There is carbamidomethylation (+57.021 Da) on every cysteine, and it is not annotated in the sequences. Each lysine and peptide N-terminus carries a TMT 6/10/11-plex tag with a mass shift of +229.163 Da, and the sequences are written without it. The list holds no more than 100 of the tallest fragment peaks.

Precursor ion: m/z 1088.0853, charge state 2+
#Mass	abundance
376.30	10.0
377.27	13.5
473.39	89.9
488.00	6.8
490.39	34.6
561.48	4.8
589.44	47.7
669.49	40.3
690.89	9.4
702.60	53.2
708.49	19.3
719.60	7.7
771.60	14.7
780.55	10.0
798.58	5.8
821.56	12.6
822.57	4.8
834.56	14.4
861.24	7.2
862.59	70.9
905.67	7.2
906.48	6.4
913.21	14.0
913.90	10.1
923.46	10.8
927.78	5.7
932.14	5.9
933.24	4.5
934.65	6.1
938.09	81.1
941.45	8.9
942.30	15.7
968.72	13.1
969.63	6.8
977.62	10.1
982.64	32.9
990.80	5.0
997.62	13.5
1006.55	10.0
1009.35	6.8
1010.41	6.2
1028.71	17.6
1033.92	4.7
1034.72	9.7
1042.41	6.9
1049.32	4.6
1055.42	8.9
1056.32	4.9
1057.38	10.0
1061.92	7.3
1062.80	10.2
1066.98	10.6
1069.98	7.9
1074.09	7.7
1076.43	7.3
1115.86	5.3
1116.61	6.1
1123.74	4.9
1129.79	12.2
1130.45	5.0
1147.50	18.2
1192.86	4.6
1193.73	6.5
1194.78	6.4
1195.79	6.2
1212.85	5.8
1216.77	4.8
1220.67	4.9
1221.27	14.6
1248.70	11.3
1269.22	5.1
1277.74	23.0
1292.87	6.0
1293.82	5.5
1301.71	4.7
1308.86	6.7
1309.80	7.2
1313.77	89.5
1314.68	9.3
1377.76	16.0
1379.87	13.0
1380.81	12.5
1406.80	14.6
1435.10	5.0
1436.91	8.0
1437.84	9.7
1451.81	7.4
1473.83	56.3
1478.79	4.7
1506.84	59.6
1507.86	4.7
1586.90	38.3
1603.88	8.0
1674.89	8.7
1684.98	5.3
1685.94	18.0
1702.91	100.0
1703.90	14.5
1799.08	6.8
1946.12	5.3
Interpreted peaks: 376.30 is y1 +K, 473.39 is y2 +P, 669.49 is y4 +PV, 798.58 is y5 +E, 1216.77 is y8 +ECE, 1313.77 is y9 +P, 1473.83 is y10 +C, 1586.90 is y11 +L, 1685.94 is y12 +V, 1799.08 is y13 +L, 377.27 is b1 +F, 490.39 is b2 +L, 589.44 is b3 +V, 702.60 is b4 +L, 862.59 is b5 +C, 1248.70 is b8 +PEC, 1377.76 is b9 +E, 1506.84 is b10 +E, 1603.88 is b11 +P, 1702.91 is b12 +V, 780.55 is y5-H2O, 1684.98 is b12-H2O, 561.48 is a3, 834.56 is a5, 1220.67 is a8, 1478.79 is a10, 1674.89 is a12, 1314.68 is y9 M+1, 1507.86 is b10 M+1, 1703.90 is b12 M+1
Candidate peptides:
1) FLVLCPECEEPVPK - 99%
Mods: only the fixed ones | Precursor mass error: +1.8 ppm | Cleavages seen: 12 of 13 | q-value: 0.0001 | Protein's organism: Homo sapiens | Observed mass: 2174.156 Da

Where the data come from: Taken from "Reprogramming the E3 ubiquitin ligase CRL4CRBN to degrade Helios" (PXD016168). Sample origin: Homo sapiens. Experimental condition: run type: fraction series; strain: Jurkat; material: cells; health: T-cell acute lymphoblastic leukemia cell line; time: 4 hours; tmt channels: vehicle (DMSO) x3, ALV1 1 µM, ALV2 1 µM; fraction: 17. Protease for the digest: trypsin. Mass spectrometer: Orbitrap Fusion Lumos. Fragmentation method: CID. MS2 resolution: low (0.5 m/z tolerance).